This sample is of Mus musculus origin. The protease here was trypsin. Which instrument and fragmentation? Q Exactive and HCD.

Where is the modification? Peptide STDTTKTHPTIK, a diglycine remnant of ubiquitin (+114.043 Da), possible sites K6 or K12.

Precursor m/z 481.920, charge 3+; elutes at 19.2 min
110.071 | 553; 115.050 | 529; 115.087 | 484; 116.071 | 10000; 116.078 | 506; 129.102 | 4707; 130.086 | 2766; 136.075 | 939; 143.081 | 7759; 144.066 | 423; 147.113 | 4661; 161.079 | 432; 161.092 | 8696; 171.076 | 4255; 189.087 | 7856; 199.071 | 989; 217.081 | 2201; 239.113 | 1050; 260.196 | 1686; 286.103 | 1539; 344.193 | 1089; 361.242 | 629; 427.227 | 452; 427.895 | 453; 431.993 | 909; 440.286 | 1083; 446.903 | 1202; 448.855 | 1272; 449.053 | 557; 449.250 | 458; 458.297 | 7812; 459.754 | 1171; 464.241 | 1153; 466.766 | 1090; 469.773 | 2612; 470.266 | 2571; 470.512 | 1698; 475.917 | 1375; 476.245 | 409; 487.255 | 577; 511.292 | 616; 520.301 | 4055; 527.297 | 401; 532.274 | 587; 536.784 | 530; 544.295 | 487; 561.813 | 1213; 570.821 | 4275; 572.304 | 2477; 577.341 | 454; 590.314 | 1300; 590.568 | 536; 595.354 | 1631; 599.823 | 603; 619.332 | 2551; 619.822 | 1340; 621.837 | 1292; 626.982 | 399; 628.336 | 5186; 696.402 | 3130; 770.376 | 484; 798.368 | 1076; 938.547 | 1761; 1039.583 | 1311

With the modification on K6 there is a fit to y1 at 147.113, y4 at 458.297 and y6 at 696.402; with it on K12 there is not. The modification is on K6: STDTTK[+114.0429]THPTIK.

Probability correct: 99%
Fragment ions: 147.11 -> y1, 260.20 -> y2, 361.24 -> y3, 458.30 -> y4, 595.35 -> y5, 696.40 -> y6, 938.55 -> y7, 469.77 -> y7^2, 1039.58 -> y8, 520.30 -> y8^2, 570.82 -> y9^2, 628.34 -> y10^2, 189.09 -> b2, 129.10 -> y1-H2O, 130.09 -> y1-NH3, 440.29 -> y4-H2O, 577.34 -> y5-H2O, 511.29 -> y8-H2O^2, 561.81 -> y9-H2O^2, 619.33 -> y10-H2O^2, 619.82 -> y10-NH3^2, 171.08 -> b2-H2O, 286.10 -> b3-H2O, 161.09 -> a2, 475.92 -> precursor-H2O^3, 476.25 -> precursor-NH3^3, 199.07 -> internal-TD-H2O, 217.08 -> internal-TD, 239.11 -> internal-TH, 344.19 -> internal-TK[+114.0429], 449.25 -> internal-HPTI, 110.07 -> immonium H